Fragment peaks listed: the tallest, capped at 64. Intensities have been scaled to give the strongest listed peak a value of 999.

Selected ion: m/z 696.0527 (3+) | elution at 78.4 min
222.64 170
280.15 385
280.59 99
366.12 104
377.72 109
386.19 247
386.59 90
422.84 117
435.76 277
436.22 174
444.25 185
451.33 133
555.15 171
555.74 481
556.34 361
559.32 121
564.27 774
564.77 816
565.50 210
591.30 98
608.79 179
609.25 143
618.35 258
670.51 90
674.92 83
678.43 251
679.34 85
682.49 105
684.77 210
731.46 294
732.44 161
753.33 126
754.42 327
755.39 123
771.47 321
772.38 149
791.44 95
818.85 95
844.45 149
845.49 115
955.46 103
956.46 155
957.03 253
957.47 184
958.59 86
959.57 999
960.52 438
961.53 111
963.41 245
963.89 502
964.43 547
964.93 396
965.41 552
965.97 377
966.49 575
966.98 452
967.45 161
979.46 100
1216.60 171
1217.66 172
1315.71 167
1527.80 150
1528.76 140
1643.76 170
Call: [TMTpro]-AELLLDQEVPDDLRR - almost certain, 99%
Chemical formula: C84[13C]7H153N23[15N]2O30
Intensity explained: 44%
Backbone bonds with an ion: 10 of 14
Source protein: Uncharacterized protein (KY5_6299c, A0A291QIG5)
Protein's organism: Streptomyces formicae
Stretches of unproven order: A1-E2, Q7-E8, P10-D11, L13-R14
Marked peaks: y3 = 444.25, y3++ = 222.64, y4 = 559.32, y4++ = 280.15, y6 = 771.47, y6++ = 386.19, y7++ = 435.76, y9++ = 564.77, y11++ = 678.43, y13++ = 791.44, b3 = 618.35, b4 = 731.46, b5 = 844.45, b6 = 959.57, b8 = 1216.60, b8++ = 608.79, b9 = 1315.71, b11 = 1527.80, b14++ = 956.46, y6-H2O = 753.33, y6-NH3 = 754.42, b4 M+1 = 732.44, y6-NH3 M+1 = 755.39, y6 M+1 = 772.38, b6 M+1 = 960.52, b11 M+1 = 1528.76

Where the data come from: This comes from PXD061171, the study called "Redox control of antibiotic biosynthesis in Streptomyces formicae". In terms of species, the sample is from Streptomyces formicae. The sample: material: whole-cell biomass; medium: SFM agar; time: 5 days growth. Protease for the digest: trypsin. For these measurements the instrument was Orbitrap Eclipse and fragmentation was done by CID. Fragment tolerance: 0.5 m/z.